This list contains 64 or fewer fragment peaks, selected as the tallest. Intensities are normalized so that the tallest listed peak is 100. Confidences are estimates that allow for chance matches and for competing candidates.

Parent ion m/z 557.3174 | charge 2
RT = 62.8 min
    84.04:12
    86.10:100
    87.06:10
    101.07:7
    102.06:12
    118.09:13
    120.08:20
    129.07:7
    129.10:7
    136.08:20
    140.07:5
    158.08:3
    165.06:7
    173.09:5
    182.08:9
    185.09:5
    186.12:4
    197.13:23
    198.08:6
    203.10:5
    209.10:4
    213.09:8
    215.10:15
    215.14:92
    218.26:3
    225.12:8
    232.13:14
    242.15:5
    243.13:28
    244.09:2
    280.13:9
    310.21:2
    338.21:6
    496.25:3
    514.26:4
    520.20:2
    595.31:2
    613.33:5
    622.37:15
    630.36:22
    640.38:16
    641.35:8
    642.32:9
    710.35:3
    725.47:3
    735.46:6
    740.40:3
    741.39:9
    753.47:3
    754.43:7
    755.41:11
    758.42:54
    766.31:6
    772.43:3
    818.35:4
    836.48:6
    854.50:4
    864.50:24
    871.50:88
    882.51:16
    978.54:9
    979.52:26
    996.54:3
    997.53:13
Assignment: EIIQRIENV - 99%
Mods: none | Calculated monoisotopic mass: 1112.6190 Da | Error: +1.1 ppm | Intensity explained: 71% | Backbone bonds with an ion: 6 of 8 | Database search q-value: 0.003 | From protein: Polyadenylate-binding protein-interacting protein 1 (PAIP1, Q9H074) | Protein's organism: Homo sapiens | Measured neutral mass: 1112.620 Da | Order taken from the database: E1-I2, I6-E7
Peak labels:
    84.04:12 Imm-E-H2O
    86.10:100 Imm-L/I
    87.06:10 Imm-N
    101.07:7 Imm-Q
    102.06:12 a1
    118.09:13 y1
    120.08:20 n/a
    129.07:7 n/a
    129.10:7 n/a
    136.08:20 n/a
    140.07:5 n/a
    158.08:3 n/a
    165.06:7 n/a
    173.09:5 n/a
    182.08:9 n/a
    185.09:5 n/a
    186.12:4 n/a
    197.13:23 n/a
    198.08:6 n/a
    203.10:5 n/a
    209.10:4 n/a
    213.09:8 n/a
    215.10:15 y2-NH3
    215.14:92 a2
    218.26:3 n/a
    225.12:8 b2-H2O
    232.13:14 y2
    242.15:5 internal IQ
    243.13:28 b2
    244.09:2 internal EN
    280.13:9 n/a
    310.21:2 n/a
    338.21:6 b3-H2O
    496.25:3 n/a
    514.26:4 n/a
    520.20:2 n/a
    595.31:2 n/a
    613.33:5 y5-NH3
    622.37:15 b5-H2O
    630.36:22 y5
    640.38:16 b5
    641.35:8 n/a
    642.32:9 n/a
    710.35:3 n/a
    725.47:3 n/a
    735.46:6 b6-H2O
    740.40:3 y6-H2O
    741.39:9 y6-NH3
    753.47:3 n/a
    754.43:7 n/a
    755.41:11 n/a
    758.42:54 y6
    766.31:6 n/a
    772.43:3 n/a
    818.35:4 n/a
    836.48:6 n/a
    854.50:4 n/a
    864.50:24 b7-H2O
    871.50:88 y7
    882.51:16 b7
    978.54:9 b8-H2O
    979.52:26 b8-NH3
    996.54:3 n/a
    997.53:13 n/a

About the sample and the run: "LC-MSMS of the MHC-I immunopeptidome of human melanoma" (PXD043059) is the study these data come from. Sample origin: Homo sapiens. Conditions of this sample: extract: MHC class I immunoprecipitated peptides. The experiment did not involve protease digestion of the sample. The measurements were made on orbitrap.